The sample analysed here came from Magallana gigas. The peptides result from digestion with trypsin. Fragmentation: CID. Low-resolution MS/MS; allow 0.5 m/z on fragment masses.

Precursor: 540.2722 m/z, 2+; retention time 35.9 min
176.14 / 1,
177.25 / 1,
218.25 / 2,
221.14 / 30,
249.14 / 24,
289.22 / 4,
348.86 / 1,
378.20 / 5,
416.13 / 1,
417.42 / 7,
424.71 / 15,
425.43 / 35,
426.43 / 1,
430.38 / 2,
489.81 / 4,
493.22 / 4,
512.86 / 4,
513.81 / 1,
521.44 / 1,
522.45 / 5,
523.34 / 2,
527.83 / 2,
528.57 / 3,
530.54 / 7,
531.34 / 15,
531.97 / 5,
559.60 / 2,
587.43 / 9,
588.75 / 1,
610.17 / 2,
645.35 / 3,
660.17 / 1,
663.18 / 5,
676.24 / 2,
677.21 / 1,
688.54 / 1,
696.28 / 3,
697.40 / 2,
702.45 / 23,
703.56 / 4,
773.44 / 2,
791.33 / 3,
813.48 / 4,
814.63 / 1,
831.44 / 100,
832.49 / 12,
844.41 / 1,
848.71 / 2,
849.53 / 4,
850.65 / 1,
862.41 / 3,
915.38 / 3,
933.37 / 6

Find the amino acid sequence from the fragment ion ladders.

Neutral mass 1078.530 Da (precursor m/z 540.2722, 2+).

From a start of water plus a proton (19.018), the y ions read from the C-terminal end:
y ion 289.22: +270.20 = a gap consistent with N + R
y ion 417.42: +128.20 = K/Q
y ion 587.43: +170.01 = a gap consistent with A + V, or G + L/I
y ion 702.45: +115.02 = D
y ion 831.44: +128.99 = E
Delta mass, final y ion to intact peptide (MH+): 248.10 = a gap consistent with F + T, or M(+15.99) + T

b series, N-terminal end first, starting from the mass of a proton (1.007):
b2 249.14: +248.13 = a gap consistent with F + T, or M(+15.99) + T
b3 378.20: +129.06 = E
b4 493.22: +115.02 = D
b6 663.18: +169.96 = a gap consistent with A + V, or G + L/I
b7 791.33: +128.15 = K/Q
b8 862.41: +71.08 = A
b9 933.37: +70.96 = A
The gap from the last b ion to the whole peptide (MH+, less water) is 128.16, which corresponds to K/Q

From these steps alone: [248.13 Da]ED[169.96 Da](K/Q)AA(K/Q).

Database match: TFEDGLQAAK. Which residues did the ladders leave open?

- TF: calculated 248.116, observed 248.13
- GL: calculated 170.106, observed 169.96
The peptide's calculated mass is 1078.529 Da.

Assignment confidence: very high
Fragment ions: y8 (831.44), a2 (221.14), b2 (249.14), y7 (702.45), precursor-18^2+ (531.34), y8 iso1 (832.49), y6 (587.43), y4 (417.42), b9 (933.37), b3 (378.20), b6 (663.18), y9^2+ (489.81), y3 (289.22), b4 (493.22), y7 iso1 (703.56), y8-18 (813.48), b7 (791.33), b8 (862.41), b9-18 (915.38), b6-18 (645.35), b7-18 (773.44), y8-18 iso1 (814.63)